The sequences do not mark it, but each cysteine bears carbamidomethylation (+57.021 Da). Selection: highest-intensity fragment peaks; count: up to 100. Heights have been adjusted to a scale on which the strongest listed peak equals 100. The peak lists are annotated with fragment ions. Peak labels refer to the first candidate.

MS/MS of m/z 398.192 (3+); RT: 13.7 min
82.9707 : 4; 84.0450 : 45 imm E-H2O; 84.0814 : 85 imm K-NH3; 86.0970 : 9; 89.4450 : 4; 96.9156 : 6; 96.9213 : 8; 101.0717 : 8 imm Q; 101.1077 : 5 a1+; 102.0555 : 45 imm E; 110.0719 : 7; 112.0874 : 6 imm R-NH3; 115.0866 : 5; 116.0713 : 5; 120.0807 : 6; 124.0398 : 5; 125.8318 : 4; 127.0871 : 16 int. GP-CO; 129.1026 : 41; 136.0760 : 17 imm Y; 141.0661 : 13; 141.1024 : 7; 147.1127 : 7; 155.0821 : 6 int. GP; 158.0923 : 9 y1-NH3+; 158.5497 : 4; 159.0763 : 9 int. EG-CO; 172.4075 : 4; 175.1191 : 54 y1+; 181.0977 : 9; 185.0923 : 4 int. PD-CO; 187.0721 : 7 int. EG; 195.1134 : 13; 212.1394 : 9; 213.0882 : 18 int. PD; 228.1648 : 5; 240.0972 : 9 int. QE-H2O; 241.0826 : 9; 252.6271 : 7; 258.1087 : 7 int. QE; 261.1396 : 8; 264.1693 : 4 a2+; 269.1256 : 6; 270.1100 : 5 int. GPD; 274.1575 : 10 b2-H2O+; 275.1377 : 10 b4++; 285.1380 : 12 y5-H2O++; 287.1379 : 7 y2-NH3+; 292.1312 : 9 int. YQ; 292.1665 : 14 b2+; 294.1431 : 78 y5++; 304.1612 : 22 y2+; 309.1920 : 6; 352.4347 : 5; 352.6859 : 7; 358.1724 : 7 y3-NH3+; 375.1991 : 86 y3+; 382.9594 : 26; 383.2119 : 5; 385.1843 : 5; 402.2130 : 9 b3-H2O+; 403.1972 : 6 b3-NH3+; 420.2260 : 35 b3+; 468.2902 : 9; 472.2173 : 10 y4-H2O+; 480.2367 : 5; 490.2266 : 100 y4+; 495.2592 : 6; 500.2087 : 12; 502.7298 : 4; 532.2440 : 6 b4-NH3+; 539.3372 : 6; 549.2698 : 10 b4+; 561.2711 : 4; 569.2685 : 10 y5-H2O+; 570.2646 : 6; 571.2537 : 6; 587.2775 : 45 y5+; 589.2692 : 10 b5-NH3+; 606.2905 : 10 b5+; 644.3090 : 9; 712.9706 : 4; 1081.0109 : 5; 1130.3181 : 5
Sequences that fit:
1) KYQEGPDAER, near certain
Modified residues: none; Chemical formula: C50H77N15O19; Calculated mass: 1191.5520 Da; Intensity explained: 72%; Backbone bonds with an ion: 8 of 9; Protein match: G-protein-signaling modulator 1 (GPSM1, Q86YR5); Residues whose order the peaks leave open: K1-Y2

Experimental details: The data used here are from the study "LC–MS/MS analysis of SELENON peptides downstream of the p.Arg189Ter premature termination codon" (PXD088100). Taxon: Homo sapiens. Conditions of this sample: strain: HEK293; material: cultured cells; genotype: expressing wild-type SELENON (FLAG-tagged); treatment: sodium selenite; dose: 1 µM; extract: FLAG immunoprecipitation, gel-separated. Digestion protease: trypsin. Acquired on Q Exactive with HCD.